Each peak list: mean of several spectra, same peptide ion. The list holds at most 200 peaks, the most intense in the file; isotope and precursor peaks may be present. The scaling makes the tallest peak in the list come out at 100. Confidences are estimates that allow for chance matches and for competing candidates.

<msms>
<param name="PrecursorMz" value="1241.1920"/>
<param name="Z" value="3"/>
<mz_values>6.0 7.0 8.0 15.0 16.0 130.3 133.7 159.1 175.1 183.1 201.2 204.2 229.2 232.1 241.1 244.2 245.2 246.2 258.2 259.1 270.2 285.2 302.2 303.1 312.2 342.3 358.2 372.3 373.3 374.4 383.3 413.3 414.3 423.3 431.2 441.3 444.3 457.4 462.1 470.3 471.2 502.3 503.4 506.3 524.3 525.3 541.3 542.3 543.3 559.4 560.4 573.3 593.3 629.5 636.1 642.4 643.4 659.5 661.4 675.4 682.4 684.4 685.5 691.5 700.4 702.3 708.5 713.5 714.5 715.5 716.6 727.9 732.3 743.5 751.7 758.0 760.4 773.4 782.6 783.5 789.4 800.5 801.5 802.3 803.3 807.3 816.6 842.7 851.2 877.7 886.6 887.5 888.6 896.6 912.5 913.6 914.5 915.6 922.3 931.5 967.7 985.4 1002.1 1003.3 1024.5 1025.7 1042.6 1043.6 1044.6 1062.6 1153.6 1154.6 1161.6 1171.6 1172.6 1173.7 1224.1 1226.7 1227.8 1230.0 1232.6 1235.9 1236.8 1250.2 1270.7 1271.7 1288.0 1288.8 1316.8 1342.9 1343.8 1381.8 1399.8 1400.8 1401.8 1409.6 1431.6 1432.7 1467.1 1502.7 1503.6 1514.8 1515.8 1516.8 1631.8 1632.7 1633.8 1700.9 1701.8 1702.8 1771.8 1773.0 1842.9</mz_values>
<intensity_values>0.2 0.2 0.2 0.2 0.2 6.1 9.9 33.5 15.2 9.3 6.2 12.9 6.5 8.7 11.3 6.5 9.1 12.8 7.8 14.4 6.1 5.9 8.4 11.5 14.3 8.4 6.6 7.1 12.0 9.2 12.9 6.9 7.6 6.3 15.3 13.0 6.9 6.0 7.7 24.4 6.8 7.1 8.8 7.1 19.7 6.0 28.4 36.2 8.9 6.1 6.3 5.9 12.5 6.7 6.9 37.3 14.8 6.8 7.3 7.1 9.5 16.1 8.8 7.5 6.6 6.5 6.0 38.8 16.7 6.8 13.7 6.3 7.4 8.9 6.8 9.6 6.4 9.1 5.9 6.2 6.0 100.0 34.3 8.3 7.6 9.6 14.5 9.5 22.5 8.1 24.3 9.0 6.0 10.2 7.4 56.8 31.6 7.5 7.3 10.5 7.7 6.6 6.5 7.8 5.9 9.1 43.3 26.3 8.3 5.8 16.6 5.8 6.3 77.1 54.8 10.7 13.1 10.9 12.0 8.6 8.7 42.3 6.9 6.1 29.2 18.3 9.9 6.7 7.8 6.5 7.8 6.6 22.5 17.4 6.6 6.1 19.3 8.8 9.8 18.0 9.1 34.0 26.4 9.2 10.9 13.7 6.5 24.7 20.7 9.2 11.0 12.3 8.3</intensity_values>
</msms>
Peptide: QAEETC[Carbamidomethyl]ADDQKGDAEC[Carbamidomethyl]AAAWDEVEELSATASHAR (prob. 99%)
Modifications: carbamidomethylation on C6 and carbamidomethylation on C16 | Elemental formula: C149H229N45O63S2 | Share of listed intensity explained: 59% | Cleavages seen: 22 of 33 | Residues the ladder does not order: Q1-E4, C6-A7, D8-Q10, K11-A14, E15-A17
Fragment annotation: immonium W 159.1, y1 175.1, b2-NH3 183.1, y2-NH3 229.2, y2 246.2, b3-NH3 312.2, y3 383.3, b4-NH3 441.3, y9(2+) 457.4, y4 470.3, y4 13C 471.2, y5 541.3, b5-NH3 542.3, b5-NH3 13C 543.3, b5 559.4, y6 642.4, y6 13C 643.4, y13(2+) 700.4, b6-NH3 702.3, y7 713.5, y7 13C 714.5, y14(2+) 758.0, b14(2+) 760.4, b7-NH3 773.4, y8-NH3 783.5, y8 800.5, y8 13C 801.5, y15(2+) 851.2, y16(2+) 886.6, y9 913.6, y9 13C 914.5, y17(2+) 922.3, b17-H2O(2+) 931.5, y10-H2O 1024.5, y10 1042.6, y10 13C 1043.6, y11 1171.6, y11 13C 1172.6, b22(2+) 1226.7, y12 1270.7, y12 13C 1271.7, y24(2+) 1288.0, y13-H2O 1381.8, y13 1399.8, y13 13C 1400.8, b13-NH3 1431.6, b13-NH3 13C 1432.7, y27(2+) 1467.1, y14 1514.8, y14 13C 1515.8, b15-NH3 1631.8, y30(2+) 1632.7, y15 1700.9, y15 13C 1701.8, y16 1771.8, y16 13C 1773.0, y17 1842.9

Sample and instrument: Material from Zea mays was analysed. Fragmentation used: HCD. The fragment scans are low resolution (about ±0.5 m/z).